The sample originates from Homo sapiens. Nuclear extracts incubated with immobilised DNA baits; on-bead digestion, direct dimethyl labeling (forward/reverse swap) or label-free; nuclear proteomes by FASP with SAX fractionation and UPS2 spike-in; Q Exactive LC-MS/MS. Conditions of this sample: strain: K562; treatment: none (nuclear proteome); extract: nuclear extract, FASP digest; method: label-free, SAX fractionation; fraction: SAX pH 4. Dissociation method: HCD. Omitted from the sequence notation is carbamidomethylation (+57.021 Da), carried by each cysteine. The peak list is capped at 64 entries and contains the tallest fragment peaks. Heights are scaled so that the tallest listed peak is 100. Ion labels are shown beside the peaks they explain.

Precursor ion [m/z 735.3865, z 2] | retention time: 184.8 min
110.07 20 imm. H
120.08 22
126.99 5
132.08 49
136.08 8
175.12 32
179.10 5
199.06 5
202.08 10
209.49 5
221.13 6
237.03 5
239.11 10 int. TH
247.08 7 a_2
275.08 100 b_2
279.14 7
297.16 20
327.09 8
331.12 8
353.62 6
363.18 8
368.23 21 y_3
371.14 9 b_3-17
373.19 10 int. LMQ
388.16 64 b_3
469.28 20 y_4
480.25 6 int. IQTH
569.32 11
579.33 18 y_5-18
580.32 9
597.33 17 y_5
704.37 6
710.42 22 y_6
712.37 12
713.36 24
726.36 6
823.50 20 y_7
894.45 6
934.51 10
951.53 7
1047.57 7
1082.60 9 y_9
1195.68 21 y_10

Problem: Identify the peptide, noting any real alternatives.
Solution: NCLMQLIQTHVL
Assignment confidence: very strong, 99%
Other possibilities: none

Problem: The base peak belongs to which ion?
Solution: m/z 275.08 is due to b_2, that is, the first 2 residues (NC), charge 1+.

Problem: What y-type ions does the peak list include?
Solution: y3, y4, y5, y6, y7, y9 and y10.

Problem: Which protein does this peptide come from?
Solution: Nucleolar protein 11 (NOL11, Q9H8H0), residues 454 to 465.